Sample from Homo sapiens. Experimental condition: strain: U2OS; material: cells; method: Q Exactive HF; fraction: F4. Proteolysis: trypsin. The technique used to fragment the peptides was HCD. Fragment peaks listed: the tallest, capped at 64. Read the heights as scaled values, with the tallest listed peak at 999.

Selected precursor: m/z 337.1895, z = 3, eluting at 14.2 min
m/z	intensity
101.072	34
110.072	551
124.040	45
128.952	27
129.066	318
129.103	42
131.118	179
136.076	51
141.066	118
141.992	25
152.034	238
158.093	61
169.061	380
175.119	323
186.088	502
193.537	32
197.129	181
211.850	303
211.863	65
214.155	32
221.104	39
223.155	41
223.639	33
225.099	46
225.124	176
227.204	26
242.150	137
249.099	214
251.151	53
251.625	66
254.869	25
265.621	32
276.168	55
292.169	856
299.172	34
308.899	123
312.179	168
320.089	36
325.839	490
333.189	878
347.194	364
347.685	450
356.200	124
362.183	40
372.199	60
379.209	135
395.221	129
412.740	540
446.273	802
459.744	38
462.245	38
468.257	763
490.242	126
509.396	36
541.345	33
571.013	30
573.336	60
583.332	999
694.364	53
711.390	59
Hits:
* GQLQHLGTR	high, 99%
Monoisotopic mass: 1008.5465 Da
Precursor mass error: +0.2 ppm
Matched intensity: 69%
Bonds covered: 7 of 8
Protein: RING finger protein 37 (UBOX5, O94941)
Position in protein: 452-460
Organism: Homo sapiens
Observed mass: 1008.547 Da
Residues whose order the peaks leave open: G1-Q2
Fragment ions: 175.119 y1, 276.168 y2, 333.189 y3, 446.273 y4, 223.639 y4^2, 583.332 y5, 292.169 y5^2, 711.390 y6, 356.200 y6^2, 412.740 y7^2, 186.088 b2, 299.172 b3, 694.364 y6-NH3, 347.194 y6-H2O^2, 347.685 y6-NH3^2, 468.257 y8-NH3^2, 169.061 b2-NH3, 158.093 a2, 214.155 internal-QL-CO, 223.155 internal-HL-CO, 242.150 internal-QL, 251.151 internal-HL, 379.209 internal-LQH, 101.072 immonium Q, 110.072 immonium H